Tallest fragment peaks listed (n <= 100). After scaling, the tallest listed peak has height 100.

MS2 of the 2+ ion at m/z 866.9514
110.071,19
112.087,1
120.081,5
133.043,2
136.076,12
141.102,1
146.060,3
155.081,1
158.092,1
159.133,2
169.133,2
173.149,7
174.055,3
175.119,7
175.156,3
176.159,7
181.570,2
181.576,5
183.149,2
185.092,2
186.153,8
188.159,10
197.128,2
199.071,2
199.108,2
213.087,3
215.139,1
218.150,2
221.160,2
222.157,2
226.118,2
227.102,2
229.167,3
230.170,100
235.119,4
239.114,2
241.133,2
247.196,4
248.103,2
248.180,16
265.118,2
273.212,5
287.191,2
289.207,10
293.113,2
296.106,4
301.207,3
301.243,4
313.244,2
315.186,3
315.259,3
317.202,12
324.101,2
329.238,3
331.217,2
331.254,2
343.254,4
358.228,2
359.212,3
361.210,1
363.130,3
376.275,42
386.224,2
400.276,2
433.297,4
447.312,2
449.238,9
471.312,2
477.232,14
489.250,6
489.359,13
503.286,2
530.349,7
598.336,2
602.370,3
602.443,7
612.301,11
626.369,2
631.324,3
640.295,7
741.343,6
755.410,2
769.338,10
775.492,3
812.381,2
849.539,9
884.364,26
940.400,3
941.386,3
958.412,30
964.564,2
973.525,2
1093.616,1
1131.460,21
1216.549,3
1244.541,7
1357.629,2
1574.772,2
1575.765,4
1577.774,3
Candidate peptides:
#1 [TMT6plex]-SC[Carbamidomethyl]YEDGW[Trp->Kynurenin]LIK[TMT6plex]: 0.90
Modifications: a TMT 6/10/11-plex tag on the N-terminus, carbamidomethylation on C2, oxidation to kynurenine on W7 and a TMT 6/10/11-plex tag on K10
Elemental formula: C72[13C]8H123N15[15N]2O23S
Calculated monoisotopic mass: 1731.8908 Da
Precursor mass error: -1.4 ppm
Share of listed intensity explained: 55%
Bond coverage: 9 of 9
Taxon: Mus musculus
Peaks accounted for: 133.043 (Imm-C(cam)); 136.076 (Imm-Y); 230.170 (whole tag); 289.207 (a1); 317.202 (b1); 363.130 (DGW[Trp->Kynurenin] internal); 376.275 (y1); 449.238 (a2); 477.232 (b2); 489.359 (y2); 602.443 (y3); 612.301 (a3); 640.295 (b3); 741.343 (a4); 769.338 (b4); 775.492 (y4-NH3); 849.539 (y5); 884.364 (b5); 941.386 (b6); 964.564 (y6); 1093.616 (y7); 1131.460 (b7); 1216.549 (a8); 1244.541 (b8); 1357.629 (b9)

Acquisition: The sample was sourced from Mus musculus. Hippocampus lysis, trypsin digestion, TMT 10-plex labelling, pooling, C18 cleanup, sequential TiO2/Fe-NTA phosphoenrichment (flow-through for total proteome), high-pH reversed-phase fractionation; DDA on Orbitrap Eclipse with HCD MS2 or SPS MS3. Recorded for this sample: strain: C57BL/6J background; material: hippocampus; time: postnatal day 20; extract: total proteome (phospho-enrichment flow-through), high-pH reversed-phase fraction; tmt mix: 5 control and 5 Ndr1/2 double knockout hippocampi; fraction: high-pH fraction 4. Digested with trypsin. Fragment spectra were generated by HCD and measured on Orbitrap Eclipse.